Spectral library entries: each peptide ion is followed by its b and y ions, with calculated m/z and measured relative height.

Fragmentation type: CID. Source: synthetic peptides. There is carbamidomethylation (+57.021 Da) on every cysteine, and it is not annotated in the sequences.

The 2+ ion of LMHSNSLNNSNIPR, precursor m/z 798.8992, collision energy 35
272.1717	170 = y2
382.1907	97 = b3
385.2558	41 = y3
392.1945	4 = b7²⁺
449.2160	20 = b8²⁺
464.2540	14 = y8²⁺
469.2228	151 = b4
499.2987	44 = y4
506.2375	18 = b9²⁺
549.7535	28 = b10²⁺
583.2657	165 = b5
586.3307	87 = y5
608.3074	73 = y11²⁺
670.2977	126 = b6
676.8369	999 = y12²⁺
700.3737	62 = y6
742.3572	138 = y13²⁺
783.3818	52 = b7
814.4166	136 = y7
897.4247	54 = b8
927.5007	74 = y8
1011.4677	48 = b9
1014.5327	142 = y9
1098.4996	18 = b10
1128.5756	163 = y10
1212.5426	42 = b11
1215.6077	273 = y11
1325.6267	290 = b12
1352.6665	24 = y12
1422.6794	7 = b13
1483.7070	10 = y13

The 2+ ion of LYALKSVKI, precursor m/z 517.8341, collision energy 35
260.1969	102 = y2
277.1547	447 = b2
287.6998	10 = y5²⁺
295.1891	2 = b5²⁺
344.2418	8 = y6²⁺
348.1918	295 = b3
359.2653	25 = y3
379.7604	229 = y7²⁺
388.2393	3 = b7²⁺
446.2973	146 = y4
452.2867	185 = b8²⁺
461.2758	999 = b4
461.2920	999 = y8²⁺
574.3923	238 = y5
589.3708	25 = b5
676.4028	28 = b6
687.4763	228 = y6
758.5134	956 = y7
775.4713	160 = b7
903.5662	73 = b8
921.5768	121 = y8

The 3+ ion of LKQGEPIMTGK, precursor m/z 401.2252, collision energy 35
147.1128	6 = y1
153.0946	1 = y3²⁺
204.1343	12 = y2
214.1368	2 = b4²⁺
218.6149	26 = y4²⁺
242.1863	43 = b2
275.1569	2 = y5²⁺
278.6581	280 = b5²⁺
305.1819	74 = y3
323.6833	999 = y6²⁺
327.1845	113 = b6²⁺
370.2449	230 = b3
383.7265	290 = b7²⁺
388.2046	3 = y7²⁺
427.2664	6 = b4
436.2224	417 = y4
449.2468	38 = b8²⁺
480.7446	255 = y9²⁺
499.7706	12 = b9²⁺
528.2813	11 = b10²⁺
544.7921	77 = y10²⁺
549.3065	65 = y5
556.3090	281 = b5
646.3593	266 = y6
653.3617	31 = b6
766.4457	14 = b7
897.4863	1 = b8
960.4819	1 = y9

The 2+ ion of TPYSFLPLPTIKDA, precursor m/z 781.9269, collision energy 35
333.1768	109 = y3
362.1711	43 = b3
379.2263	2 = y7²⁺
446.2609	30 = y4
449.2031	48 = b4
484.2948	8 = y9²⁺
547.3086	17 = y5
596.2715	72 = b5
601.3450	5 = y11²⁺
644.3614	608 = y6
679.8896	26 = b12²⁺
682.8766	90 = y12²⁺
709.3555	362 = b6
731.4030	85 = y13²⁺
737.4030	329 = b13²⁺
757.4454	38 = y7
806.4083	22 = b7
854.4982	999 = y8
919.4924	358 = b8
967.5823	295 = y9
1016.5452	15 = b9
1114.6506	127 = y10
1117.5928	70 = b10
1201.6827	178 = y11
1230.6769	245 = b11
1358.7719	16 = b12
1364.7460	59 = y12
1461.7988	2 = y13
1473.7988	1 = b13

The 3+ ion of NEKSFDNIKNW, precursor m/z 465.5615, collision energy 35
205.0972	134 = y1
230.1135	13 = b4²⁺
244.0928	185 = b2
280.6632	68 = y4²⁺
303.6477	8 = b5²⁺
319.1401	78 = y2
337.6847	163 = y5²⁺
361.1612	148 = b6²⁺
372.1878	23 = b3
395.1981	66 = y6²⁺
418.1827	225 = b7²⁺
447.2350	999 = y3
459.2198	80 = b4
474.7247	62 = b8²⁺
512.2484	68 = y8²⁺
538.7722	76 = b9²⁺
560.3191	236 = y4
576.2958	967 = y9²⁺
595.7936	377 = b10²⁺
606.2882	40 = b5
640.8171	185 = y10²⁺
674.3621	146 = y5
721.3151	100 = b6
789.3890	19 = y6
835.3581	143 = b7
936.4574	1 = y7
948.4421	19 = b8
1023.4894	2 = y8
1076.5371	4 = b9

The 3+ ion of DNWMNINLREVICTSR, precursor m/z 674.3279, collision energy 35
230.0771	47 = b2
262.1183	8 = y4²⁺
262.1510	8 = y2
318.6603	24 = y5²⁺
363.1987	20 = y3
368.1945	11 = y6²⁺
416.1565	111 = b3
432.7158	14 = y7²⁺
510.7664	150 = y8²⁺
523.2293	114 = y4
547.1970	57 = b4
567.3084	45 = y9²⁺
579.2797	57 = b9²⁺
624.3299	346 = y10²⁺
636.3134	317 = y5
643.8010	165 = b10²⁺
680.8719	81 = y11²⁺
693.3351	129 = b11²⁺
735.3818	59 = y6
737.8934	393 = y12²⁺
749.8772	47 = b12²⁺
774.3239	61 = b6
803.4136	999 = y13²⁺
829.8925	22 = b13²⁺
864.4244	55 = y7
880.4164	23 = b14²⁺
888.3669	43 = b7
896.4532	797 = y14²⁺
953.4747	9 = y15²⁺
1001.4509	21 = b8
1020.5255	8 = y8
1133.6095	1 = y9
1157.5520	4 = b9
1247.6525	1 = y10
1286.5946	6 = b10
1360.7366	1 = y11
1385.6631	6 = b11
1498.7471	1 = b12
1658.7777	1 = b13

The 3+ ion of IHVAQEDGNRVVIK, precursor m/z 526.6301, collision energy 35
211.1315	4 = b4²⁺
251.1503	375 = b2
260.1969	24 = y2
275.1608	6 = b5²⁺
307.7210	4 = y5²⁺
339.6821	15 = b6²⁺
350.2187	159 = b3
359.2653	9 = y3
364.7425	4 = y6²⁺
393.2532	234 = y7²⁺
397.1956	10 = b7²⁺
421.2558	22 = b4
450.7667	116 = y8²⁺
458.3337	15 = y4
482.7278	27 = b9²⁺
515.2880	98 = y9²⁺
549.3143	23 = b5
560.7783	8 = b10²⁺
579.3173	46 = y10²⁺
610.3126	50 = b11²⁺
614.8359	255 = y11²⁺
659.8467	130 = b12²⁺
664.3701	999 = y12²⁺
678.3569	69 = b6
716.3888	106 = b13²⁺
728.4777	5 = y6
732.8995	85 = y13²⁺
785.4992	28 = y7
793.3839	89 = b7
850.4053	3 = b8
900.5261	5 = y8
964.4483	1 = b9
1029.5687	2 = y9
1318.6863	3 = b12